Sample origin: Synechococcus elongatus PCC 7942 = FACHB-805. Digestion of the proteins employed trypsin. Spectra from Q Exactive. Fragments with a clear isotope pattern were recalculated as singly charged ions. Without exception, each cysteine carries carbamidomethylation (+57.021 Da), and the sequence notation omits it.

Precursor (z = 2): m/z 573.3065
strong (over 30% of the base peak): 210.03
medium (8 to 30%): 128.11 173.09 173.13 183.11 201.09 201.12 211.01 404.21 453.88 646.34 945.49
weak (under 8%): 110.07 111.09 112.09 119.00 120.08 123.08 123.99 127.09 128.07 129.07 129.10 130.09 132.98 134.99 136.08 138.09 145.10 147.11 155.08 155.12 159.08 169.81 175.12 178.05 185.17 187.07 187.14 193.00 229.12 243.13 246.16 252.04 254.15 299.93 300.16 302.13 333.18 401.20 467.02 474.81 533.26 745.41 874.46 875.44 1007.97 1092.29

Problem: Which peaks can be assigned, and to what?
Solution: 147.11 = y1 +K, 333.18 = y3 +GQ(deam), 404.21 = y4 +A, 533.26 = y5 +E, 646.34 = y6 +I, 745.41 = y7 +V, 874.46 = y8 +E, 945.49 = y9 +A, 201.12 = b2 +VT, 401.20 = b4 +AE, 129.10 = y1-H2O, 130.09 = y1-NH3, 183.11 = b2-H2O, 254.15 = b3-H2O, 173.13 = a2, 300.16 = internal-AEV, 302.13 = internal-TAE

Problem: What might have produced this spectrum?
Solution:
1. VTAEVIEAGQ(deam)K (0.98)

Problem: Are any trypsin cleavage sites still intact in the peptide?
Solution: Count: 0.